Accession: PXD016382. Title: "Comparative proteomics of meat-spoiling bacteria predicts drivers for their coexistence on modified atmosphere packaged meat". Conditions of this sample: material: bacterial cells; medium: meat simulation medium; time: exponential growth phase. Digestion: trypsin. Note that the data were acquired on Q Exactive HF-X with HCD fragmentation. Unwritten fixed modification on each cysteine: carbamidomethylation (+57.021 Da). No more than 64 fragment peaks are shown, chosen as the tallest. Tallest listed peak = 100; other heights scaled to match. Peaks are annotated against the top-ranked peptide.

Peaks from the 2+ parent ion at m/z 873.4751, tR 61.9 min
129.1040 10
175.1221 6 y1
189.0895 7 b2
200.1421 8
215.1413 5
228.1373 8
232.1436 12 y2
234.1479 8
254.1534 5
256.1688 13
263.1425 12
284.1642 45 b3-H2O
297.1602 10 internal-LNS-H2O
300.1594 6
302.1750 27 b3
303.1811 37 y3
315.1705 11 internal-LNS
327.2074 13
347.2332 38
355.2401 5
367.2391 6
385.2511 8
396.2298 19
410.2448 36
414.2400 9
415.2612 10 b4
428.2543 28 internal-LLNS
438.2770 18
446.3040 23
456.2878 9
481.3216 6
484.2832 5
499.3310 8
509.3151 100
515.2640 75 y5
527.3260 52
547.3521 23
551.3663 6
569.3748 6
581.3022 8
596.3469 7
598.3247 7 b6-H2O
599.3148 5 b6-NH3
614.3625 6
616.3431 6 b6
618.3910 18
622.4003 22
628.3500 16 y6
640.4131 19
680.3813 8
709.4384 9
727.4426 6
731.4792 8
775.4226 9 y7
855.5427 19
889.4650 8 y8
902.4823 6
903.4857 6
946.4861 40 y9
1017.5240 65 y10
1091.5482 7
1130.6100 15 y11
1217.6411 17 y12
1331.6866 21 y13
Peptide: STLLNSIAGNFLPDAGR
Probability: 99%
Modifications: none
Elemental formula: C76H124N22O25
Mass error: +14.2 ppm
Bonds covered: 14 of 16
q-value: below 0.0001
From protein: ABC transporter ATP-binding protein (CKN69_10085, A0A7Z8CY70)
Taxon: Carnobacterium divergens
Residues whose order the peaks leave open: S1-T2, P13-D14